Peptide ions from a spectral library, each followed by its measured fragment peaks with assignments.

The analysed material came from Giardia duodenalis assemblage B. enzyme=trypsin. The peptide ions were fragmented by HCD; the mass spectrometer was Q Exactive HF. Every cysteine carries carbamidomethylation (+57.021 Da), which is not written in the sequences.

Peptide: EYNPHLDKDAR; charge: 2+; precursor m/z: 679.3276
    246.1559 <1.00> [y2]
    669.7795 <0.64>
    670.2960 <0.47>
    969.4104 <0.47>
    476.2539 <0.37> [y8²⁺]
    670.8183 <0.37> [precursor-NH3²⁺]
    110.0716 <0.37> [Imm-H]
    175.1191 <0.35> [y1]
    272.0687 <0.33>
    360.1991 <0.32>
    951.5128 <0.31>
    1068.4812 <0.27>
    129.1023 <0.27>
    968.4047 <0.25>
    753.3340 <0.25>
    1058.5178 <0.20>
    752.3323 <0.20>
    289.0967 <0.19>
    717.3866 <0.19> [y6]
    636.2989 <0.17>
    265.1185 <0.17> [a2]
    136.0759 <0.16> [Imm-Y]
    301.1297 <0.16>
    662.2916 <0.16>
    129.0663 <0.16>
    271.0863 <0.15>
    984.4682 <0.15>
    427.7281 <0.15> [y7²⁺]
    273.1342 <0.14>
    146.0923 <0.14>
    371.1386 <0.14>
    604.3027 <0.14> [y5]
    1221.5911 <0.14>
    882.3831 <0.13>
    235.1196 <0.13>
    101.0711 <0.12>
    589.2712 <0.12>
    147.1130 <0.11>
    492.7417 <0.11>
    1112.5093 <0.11> [b9]
    216.8915 <0.11>
    883.4067 <0.11>
    293.1132 <0.10> [b2]
    230.1144 <0.10>
    275.1026 <0.10> [b2-H2O]
    489.2786 <0.10> [y4]
    671.3405 <0.10>
    303.0919 <0.10>
    1067.4756 <0.09>
    243.0913 <0.09>
    533.2765 <0.09> [y9²⁺]
    247.1085 <0.09>
    280.1295 <0.09>
    345.1412 <0.09>
    661.8091 <0.08>
    854.4448 <0.08> [y7]
    389.1484 <0.08> [b3-H2O]
    1094.4967 <0.07> [b9-H2O]
    343.1450 <0.07>
    929.4814 <0.07>
    615.3124 <0.07>
    216.9147 <0.07>
    335.1758 <0.07>
    475.2291 <0.07>
    614.8043 <0.07> [y10²⁺]
    217.0824 <0.07>
    706.3524 <0.06> [int PHLDKD]
    657.8387 <0.06>
    297.1563 <0.06>
    550.2561 <0.06>
    260.0891 <0.06>
    649.8339 <0.06>
    216.0979 <0.06>
    102.0553 <0.06> [a1]
    440.1626 <0.06>
    458.1753 <0.06>
    130.0860 <0.06>
    660.7794 <0.06>
    204.1343 <0.06>
    881.3786 <0.06>
    407.1572 <0.06> [b3]
    187.1081 <0.06>
    581.2766 <0.05>
    302.3477 <0.05>
    133.0432 <0.05>
    600.7782 <0.05>
    800.4395 <0.05>
    327.1297 <0.05>
    112.0871 <0.05> [Imm-R-NH3]
    189.0871 <0.05>
    181.0608 <0.05>
    595.2675 <0.05>
    1076.4862 <0.04>
    128.0818 <0.04>
    198.0880 <0.04>
    979.3645 <0.04>
    1184.5417 <0.04>
    688.3421 <0.04>
    623.2529 <0.04> [b5-H2O]
    1093.5303 <0.04>
Confidence in the match: almost certain

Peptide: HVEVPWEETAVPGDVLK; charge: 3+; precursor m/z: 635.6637
    628.3672 <1.00> [y6]
    465.2456 <0.58> [b4]
    748.3738 <0.30> [b6]
    136.0758 <0.28>
    727.4354 <0.23> [y7]
    369.1766 <0.22> [int VPGD]
    877.4179 <0.20> [b7]
    270.1090 <0.17> [int PGD]
    207.1124 <0.14>
    143.1180 <0.14> [int AV-CO]
    798.4730 <0.12> [y8]
    237.1342 <0.12> [b2]
    366.1789 <0.12> [b3]
    341.1812 <0.12>
    302.3248 <0.11>
    439.2144 <0.11> [b7²⁺]
    159.0912 <0.11> [Imm-W]
    899.5201 <0.10> [y9]
    545.2548 <0.10> [b9-H2O²⁺]
    482.2623 <0.10> [int PGDVL]
    905.4909 <0.09>
    213.0863 <0.09> [int ET-H2O]
    314.6870 <0.09> [y6²⁺]
    413.1771 <0.08>
    209.1408 <0.08> [a2]
    348.1671 <0.08> [b3-H2O]
    147.1128 <0.08> [y1]
    942.5090 <0.08>
    284.1417 <0.08> [int PW]
    601.3022 <0.07>
    195.0766 <0.07>
    627.3799 <0.07>
    1006.4498 <0.07> [b8]
    228.1340 <0.07>
    324.1185 <0.07>
    374.6913 <0.07> [b6²⁺]
    259.0916 <0.06> [int EE]
    562.2964 <0.06> [b5]
    739.3876 <0.06>
    1099.6102 <0.06>
    500.2606 <0.06>
    1028.5519 <0.06> [y10]
    171.1127 <0.06> [int AV]
    359.2635 <0.06> [y3]
    185.1643 <0.05> [int VL-CO]
    342.1291 <0.05>
    625.2633 <0.05>
    175.1186 <0.05>
    241.0816 <0.05> [int EE-H2O]
    454.2670 <0.05>
    815.4609 <0.05>
    173.0924 <0.04> [int TA]
    213.1591 <0.04> [int VL]
    1089.4896 <0.04> [b9-H2O]
    201.1234 <0.04>
    929.4941 <0.04>
    437.2525 <0.04> [a4]
    453.2471 <0.04>
    882.3928 <0.04>
    995.4718 <0.04>
    199.1800 <0.04>
    799.4617 <0.04>
    808.4347 <0.04>
    928.4963 <0.04>
    848.4277 <0.04>
    683.3323 <0.03>
    1178.5419 <0.03> [b10]
    658.3137 <0.03>
    971.5092 <0.03>
    542.2239 <0.03> [int PWEE]
    417.2462 <0.03>
    631.3098 <0.03>
    603.3091 <0.03>
    235.1118 <0.03>
    260.1961 <0.03> [y2]
    342.1756 <0.03>
    531.3174 <0.03> [y5]
    360.6935 <0.03>
    1010.5391 <0.03> [y10-H2O]
    610.3549 <0.03> [y6-H2O]
    797.4196 <0.03>
    580.7687 <0.03> [b10-H2O²⁺]
    256.1430 <0.03> [int PW-CO]
    813.4454 <0.03>
    994.4598 <0.03>
    742.8639 <0.03>
    554.2571 <0.03> [b9²⁺]
    202.0823 <0.03>
    536.2643 <0.03>
    567.2747 <0.03>
    145.0968 <0.03> [int TA-CO]
    313.2209 <0.02>
    566.7775 <0.02>
    649.2985 <0.02>
    714.3968 <0.02>
    231.0971 <0.02> [int ET]
    399.2162 <0.02>
    626.8499 <0.02>
    1234.6379 <0.02>
    281.6529 <0.02> [b5²⁺]
Confidence in the match: almost certain

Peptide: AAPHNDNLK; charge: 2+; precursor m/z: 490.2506
    129.1024 <1.00> [y1-H2O]
    70.0659 <0.80> [Imm-P]
    419.2140 <0.73> [y7²⁺]
    84.0814 <0.65> [Imm-K-NH3]
    147.1128 <0.51> [y1]
    115.0869 <0.47> [a2]
    235.1191 <0.46> [int PH]
    603.3104 <0.46> [y5]
    370.6880 <0.43> [y6²⁺]
    86.0971 <0.41> [Imm-L/I]
    130.0866 <0.31> [y1-NH3]
    143.0814 <0.28> [b2]
    740.3691 <0.27> [y6]
    110.0715 <0.23> [Imm-H]
    837.4218 <0.22> [y7]
    127.0870 <0.19>
    276.1668 <0.16>
    288.2025 <0.15>
    166.0613 <0.14>
    175.1191 <0.12>
    464.1851 <0.12> [int PHND]
    578.2257 <0.12>
    195.0883 <0.11>
    691.3128 <0.11> [int PHNDNL]
    207.1240 <0.11> [int PH-CO]
    302.3253 <0.10>
    87.0559 <0.10> [Imm-N]
    72.0814 <0.09>
    374.2407 <0.09> [y3]
    375.6800 <0.09>
    115.0506 <0.08>
    497.2462 <0.08>
    230.0774 <0.07> [int ND]
    535.2542 <0.07>
    158.0922 <0.07>
    260.1973 <0.07> [y2]
    155.0812 <0.07>
    664.2964 <0.06>
    594.2584 <0.06>
    751.3275 <0.06>
    663.3178 <0.06>
    101.1077 <0.06> [Imm-K]
    136.0756 <0.06>
    820.3853 <0.05>
    294.1573 <0.05>
    720.3054 <0.05> [b7]
    255.1449 <0.05>
    84.0450 <0.05>
    851.3492 <0.05>
    88.0399 <0.05> [Imm-D]
    307.1403 <0.05>
    159.0760 <0.05>
    688.3955 <0.05>
    410.2071 <0.05> [y7-H2O²⁺]
    133.0430 <0.05>
    258.1445 <0.05>
    674.2880 <0.05>
    240.1341 <0.05> [b3]
    226.1196 <0.04>
    212.1027 <0.04>
    457.2059 <0.04> [int NDNL]
    586.2797 <0.04> [y5-NH3]
    101.0715 <0.04>
    252.1086 <0.04> [int HN]
    74.0609 <0.04>
    825.3348 <0.04>
    410.7024 <0.04> [y7-NH3²⁺]
    704.2922 <0.04>
    198.1238 <0.04>
    131.0813 <0.04>
    697.2574 <0.04>
    744.9857 <0.04>
    200.1395 <0.04>
    588.3480 <0.04>
    86.0916 <0.04>
    833.3755 <0.04>
    141.0654 <0.04>
    709.3096 <0.03>
    728.4041 <0.03>
    344.1211 <0.03> [int NDN]
    242.1850 <0.03> [y2-H2O]
    120.0810 <0.03>
    646.2859 <0.03>
    113.0707 <0.03>
    454.7300 <0.03> [y8²⁺]
    780.3177 <0.03>
    129.0660 <0.03>
    377.1938 <0.03> [b4]
    369.1859 <0.03>
    769.3896 <0.03>
    411.1971 <0.03>
    155.1182 <0.03>
    246.1563 <0.03>
    102.0560 <0.03>
    986.5860 <0.03>
    377.1114 <0.03>
    723.3430 <0.03> [y6-NH3]
    729.3965 <0.03>
    419.2780 <0.03>
    145.0608 <0.03>
Confidence in the match: almost certain